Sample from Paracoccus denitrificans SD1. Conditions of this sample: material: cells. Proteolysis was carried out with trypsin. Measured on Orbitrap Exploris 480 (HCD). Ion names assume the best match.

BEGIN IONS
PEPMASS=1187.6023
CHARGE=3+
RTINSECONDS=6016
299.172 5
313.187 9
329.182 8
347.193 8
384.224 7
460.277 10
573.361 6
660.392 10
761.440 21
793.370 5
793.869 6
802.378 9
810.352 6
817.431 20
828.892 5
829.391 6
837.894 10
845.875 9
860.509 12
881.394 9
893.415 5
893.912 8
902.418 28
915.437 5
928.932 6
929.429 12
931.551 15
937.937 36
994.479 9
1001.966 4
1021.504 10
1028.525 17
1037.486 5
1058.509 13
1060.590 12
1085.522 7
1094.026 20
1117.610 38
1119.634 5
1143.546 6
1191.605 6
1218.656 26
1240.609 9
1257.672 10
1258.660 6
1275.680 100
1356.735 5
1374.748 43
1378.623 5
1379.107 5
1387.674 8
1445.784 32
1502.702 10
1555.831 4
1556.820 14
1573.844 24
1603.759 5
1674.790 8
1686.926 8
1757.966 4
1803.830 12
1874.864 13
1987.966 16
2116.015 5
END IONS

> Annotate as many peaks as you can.
internal QAV at 299.172, internal AIQ at 313.187, y3-H2O at 329.182, y3 at 347.193, b4 at 384.224, y4 at 460.277, y5 at 573.361, y6 at 660.392, y7 at 761.440, b14-H2O^2 at 793.370, b14-NH3^2 at 793.869, b14^2 at 802.378, b7 at 817.431, b15-H2O^2 at 828.892, b15-NH3^2 at 829.391, b15^2 at 837.894, y8 at 860.509, b16-H2O^2 at 893.415, b16-NH3^2 at 893.912, b16^2 at 902.418, b17-H2O^2 at 928.932, b17-NH3^2 at 929.429, y9 at 931.551, b17^2 at 937.937, b18^2 at 994.479, b9 at 1028.525, b19^2 at 1058.509, y10 at 1060.590, b20-NH3^2 at 1085.522, b20^2 at 1094.026, y11 at 1117.610, y12 at 1218.656, b11 at 1240.609, y13-H2O at 1257.672, y13-NH3 at 1258.660, y13 at 1275.680, y14-H2O at 1356.735, y14 at 1374.748, b12 at 1387.674, y15 at 1445.784, b13 at 1502.702, y16-H2O at 1555.831, y16-NH3 at 1556.820, y16 at 1573.844, b14 at 1603.759, b15 at 1674.790, y17 at 1686.926, y18 at 1757.966, b16 at 1803.830, b17 at 1874.864, b18 at 1987.966, b19 at 2116.015

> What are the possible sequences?
LAAQNYRPNPDFDTAEAIQAVGTGEAVTSLLEAK [near certain, 98%]

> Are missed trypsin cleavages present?
None present.

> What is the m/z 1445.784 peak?
The peak at m/z 1445.784 is y15: the last 15 residues (AVGTGEAVTSLLEAK), charge 1+.